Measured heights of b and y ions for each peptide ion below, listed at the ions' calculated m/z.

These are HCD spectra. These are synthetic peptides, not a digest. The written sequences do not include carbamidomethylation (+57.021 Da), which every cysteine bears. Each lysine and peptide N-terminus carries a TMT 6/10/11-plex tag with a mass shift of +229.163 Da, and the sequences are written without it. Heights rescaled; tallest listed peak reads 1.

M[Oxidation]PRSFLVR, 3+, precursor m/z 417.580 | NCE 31
[
175.119: 1.00 = y1
194.139: 0.02 = y3^2+
267.674: 0.04 = y4^2+
274.187: 0.25 = y2
311.190: 0.02 = y5^2+
315.683: 0.08 = b3^2+
359.199: 0.04 = b4^2+
377.206: 0.24 = b1
432.734: 0.18 = b5^2+
437.767: 0.60 = y7^2+
489.276: 0.38 = b6^2+
534.340: 0.33 = y4
538.810: 0.19 = b7^2+
621.372: 0.61 = y5
977.544: 0.04 = b6
]

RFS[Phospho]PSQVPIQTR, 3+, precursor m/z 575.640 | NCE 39
[
175.119: 0.50 = y1
193.639: 0.51 = b1^2+
267.173: 0.12 = b2^2+
276.167: 0.08 = y2
307.685: 0.13 = y5^2+
350.673: 0.05 = b3^2+
386.271: 0.12 = b1
404.225: 0.15 = y3
506.744: 0.02 = b6^2+
517.309: 0.16 = y4
533.340: 0.03 = b2
556.279: 0.05 = b7^2+
614.362: 1.00 = y5
713.430: 0.14 = y6
841.489: 0.07 = y7
928.521: 0.05 = y8
1025.574: 0.17 = y9
]

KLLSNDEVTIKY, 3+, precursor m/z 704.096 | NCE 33
[
182.081: 0.05 = y1
294.218: 0.08 = b1^2+
350.760: 0.19 = b2^2+
407.302: 0.30 = b3^2+
450.818: 0.12 = b4^2+
507.839: 0.13 = b5^2+
539.339: 0.44 = y2
565.353: 0.99 = b6^2+
587.428: 0.05 = b1
629.874: 1.00 = b7^2+
652.423: 0.25 = y3
679.408: 0.51 = b8^2+
700.512: 0.03 = b2
729.932: 0.31 = b9^2+
753.471: 0.52 = y4
786.474: 0.07 = b10^2+
813.596: 0.04 = b3
852.539: 0.17 = y5
900.628: 0.01 = b4
981.582: 0.15 = y6
1014.671: 0.01 = b5
1096.609: 0.04 = y7
1129.698: 0.02 = b6
1210.652: 0.03 = y8
1258.741: 0.05 = b7
1297.684: 0.06 = y9
1357.809: 0.02 = b8
1410.768: 0.01 = y10
1458.857: 0.02 = b9
1523.852: 0.01 = y11
]

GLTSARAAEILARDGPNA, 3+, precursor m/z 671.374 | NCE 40
[
204.098: 0.11 = y2
287.192: 0.22 = b1
301.151: 0.33 = y3
358.172: 0.09 = y4
400.276: 0.33 = b2
408.250: 0.51 = b6^2+
443.769: 0.07 = b7^2+
473.199: 0.04 = y5
479.288: 0.07 = b8^2+
501.323: 0.38 = b3
543.809: 1.00 = b9^2+
588.355: 0.52 = b4
600.351: 0.77 = b10^2+
629.300: 0.13 = y6
656.893: 0.65 = b11^2+
659.393: 0.29 = b5
692.411: 0.36 = b12^2+
700.337: 0.25 = y7
712.884: 0.03 = y14^2+
756.400: 0.04 = y15^2+
770.462: 0.12 = b13^2+
806.924: 0.04 = y16^2+
813.421: 0.39 = y8
863.466: 0.04 = y17^2+
926.505: 0.32 = y9
1055.548: 0.21 = y10
1086.610: 0.04 = b9
1126.585: 0.25 = y11
1197.622: 0.27 = y12
]

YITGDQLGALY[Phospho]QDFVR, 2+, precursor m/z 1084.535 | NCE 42
[
175.119: 0.51 = y1
274.187: 0.09 = y2
393.234: 1.00 = b1
421.256: 0.71 = y3
506.318: 0.31 = b2
536.283: 0.07 = y4
607.365: 0.13 = b3
664.387: 0.06 = b4
779.414: 0.36 = b5
907.472: 0.18 = b6
1020.556: 0.05 = b7
1077.578: 0.08 = b8
1091.492: 0.03 = y8
]